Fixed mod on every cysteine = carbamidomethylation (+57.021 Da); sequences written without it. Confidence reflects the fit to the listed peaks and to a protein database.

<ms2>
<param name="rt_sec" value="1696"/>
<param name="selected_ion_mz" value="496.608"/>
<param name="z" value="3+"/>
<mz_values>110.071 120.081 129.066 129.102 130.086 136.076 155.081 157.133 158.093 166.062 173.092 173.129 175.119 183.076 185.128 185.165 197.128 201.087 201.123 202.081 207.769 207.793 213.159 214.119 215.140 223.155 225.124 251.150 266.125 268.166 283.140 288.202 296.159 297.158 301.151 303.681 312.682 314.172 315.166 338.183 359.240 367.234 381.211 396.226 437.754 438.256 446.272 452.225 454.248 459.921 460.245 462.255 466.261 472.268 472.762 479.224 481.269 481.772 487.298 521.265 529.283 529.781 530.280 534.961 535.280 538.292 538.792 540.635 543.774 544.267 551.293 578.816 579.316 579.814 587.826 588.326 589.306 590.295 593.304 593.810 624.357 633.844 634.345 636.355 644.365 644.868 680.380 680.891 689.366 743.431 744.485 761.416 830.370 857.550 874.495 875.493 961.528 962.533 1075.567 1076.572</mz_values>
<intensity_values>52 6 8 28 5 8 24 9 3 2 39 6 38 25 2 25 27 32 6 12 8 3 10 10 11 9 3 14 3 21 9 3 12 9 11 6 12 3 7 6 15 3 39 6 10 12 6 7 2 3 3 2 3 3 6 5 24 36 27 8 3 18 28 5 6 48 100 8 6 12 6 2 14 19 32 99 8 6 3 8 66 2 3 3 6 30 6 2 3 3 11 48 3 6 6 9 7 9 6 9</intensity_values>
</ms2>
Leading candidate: EAIVNSIHHQAIR (confident, 99%)
PTMs: none | Explained intensity: 54% | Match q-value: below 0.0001 | Precursor neutral mass: 1486.802 Da | Order not shown by the fragments: E1-A2
Fragment matches:
Imm-H	110.071
internal-AI-CO	157.133
y1-NH3	158.093
a2	173.092
internal-SI-CO	173.129
y1	175.119
b2-H2O	183.076
internal-AI	185.128
internal-IV-CO	185.165
b2	201.087
internal-SI	201.123
internal-NS	202.081
internal-IV	213.159
internal-VN	214.119
internal-IH-CO	223.155
internal-IH	251.150
internal-HQ	266.125
internal-VNS-H2O	283.140
y2	288.202
b3-H2O	296.159
internal-NSI-H2O	297.158
internal-VNS	301.151
y5^2	312.682
b3	314.172
internal-NSI	315.166
internal-SIH	338.183
y3	359.240
y6^2	381.211
y7^2	437.754
internal-NSIH	452.225
y8-H2O^2	472.268
y8^2	481.269
y4	487.298
y9-H2O^2	529.283
y9-NH3^2	529.781
y9^2	538.292
y10-H2O^2	578.816
y10-NH3^2	579.316
y10-NH3^2 iso1	579.814
y10^2	587.826
y5	624.357
y11^2	644.365
y6	761.416
y7	874.495
y8	961.528
y9	1075.567

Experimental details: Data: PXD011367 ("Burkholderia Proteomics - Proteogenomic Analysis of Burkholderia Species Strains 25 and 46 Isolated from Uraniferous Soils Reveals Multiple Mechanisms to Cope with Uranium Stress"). The origin of the sample is Burkholderia sp. H5.7(2011). Conditions of this sample: strain: SRS-46; genome: SAMN08567954; material: cells; treatment: uranyl nitrate; dose: 1000 µM uranium; time: 1 day; medium: 4 M medium with 0.04% yeast extract. Peptides were produced with trypsin as the protease. Spectra were acquired on Q Exactive.